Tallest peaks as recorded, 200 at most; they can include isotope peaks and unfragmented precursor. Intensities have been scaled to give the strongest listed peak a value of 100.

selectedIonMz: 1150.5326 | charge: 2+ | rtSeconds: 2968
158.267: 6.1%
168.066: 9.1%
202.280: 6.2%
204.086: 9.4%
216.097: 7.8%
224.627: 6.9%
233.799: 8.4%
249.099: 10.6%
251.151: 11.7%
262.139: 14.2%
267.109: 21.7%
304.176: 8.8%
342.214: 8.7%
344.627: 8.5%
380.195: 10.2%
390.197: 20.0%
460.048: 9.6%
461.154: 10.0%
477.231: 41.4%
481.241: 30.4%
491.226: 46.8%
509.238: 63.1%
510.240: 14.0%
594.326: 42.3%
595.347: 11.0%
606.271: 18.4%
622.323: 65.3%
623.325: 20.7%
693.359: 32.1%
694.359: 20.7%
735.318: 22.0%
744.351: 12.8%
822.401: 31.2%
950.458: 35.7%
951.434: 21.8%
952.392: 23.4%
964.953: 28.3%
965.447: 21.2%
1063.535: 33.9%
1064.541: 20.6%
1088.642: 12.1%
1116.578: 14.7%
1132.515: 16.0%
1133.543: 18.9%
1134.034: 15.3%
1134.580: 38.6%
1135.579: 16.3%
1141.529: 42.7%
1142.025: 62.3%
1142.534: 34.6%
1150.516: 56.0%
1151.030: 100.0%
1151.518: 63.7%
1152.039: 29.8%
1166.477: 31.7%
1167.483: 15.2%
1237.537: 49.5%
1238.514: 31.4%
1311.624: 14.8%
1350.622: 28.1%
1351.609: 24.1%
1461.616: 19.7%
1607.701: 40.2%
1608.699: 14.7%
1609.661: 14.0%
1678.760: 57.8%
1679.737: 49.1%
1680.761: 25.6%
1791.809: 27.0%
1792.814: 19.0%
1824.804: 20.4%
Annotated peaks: internal SQ at 216.10, internal EH-H2O at 249.10, internal HL at 251.15, y2 at 262.14, internal EH at 267.11, internal LEH at 380.20, y3 at 390.20, internal DEES at 461.15, y4 at 477.23, a4 at 481.24, b4-H2O at 491.23, b4 at 509.24, b4 iso1 at 510.24, a5 at 594.33, y5 at 606.27, b5 at 622.32, b5 iso1 at 623.33, b6 at 693.36, b6 iso1 at 694.36, y6 at 735.32, b7 at 822.40, b8 at 950.46, y17^2+ at 964.95, y17^2+ iso1 at 965.45, b9 at 1063.54, b9 iso1 at 1064.54, b10-H2O at 1116.58, b10 at 1134.58, b10 iso1 at 1135.58, prec-H2O^2+ at 1141.53, prec-H2O^2+ iso1 at 1142.03, prec-H2O^2+ iso2 at 1142.53, y10 at 1166.48, y10 iso1 at 1167.48, y11 at 1237.54, y12 at 1350.62, y13-NH3 at 1461.62, y14 at 1607.70, y14 iso1 at 1608.70, y15 at 1678.76, y16 at 1791.81, y16 iso1 at 1792.81
Candidates:
1. ELEHLAEQLASQTDEESQDK | 99%
Mass error: +2.4 ppm
Backbone bonds with an ion: 13 of 19
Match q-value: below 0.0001
Order taken from the database: E1-E3, S11-D14, D19-K20

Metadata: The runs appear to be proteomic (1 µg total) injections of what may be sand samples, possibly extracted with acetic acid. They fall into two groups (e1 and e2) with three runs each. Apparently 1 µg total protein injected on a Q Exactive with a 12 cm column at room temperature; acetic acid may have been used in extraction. Proteins were digested with trypsin. Frag. method: HCD.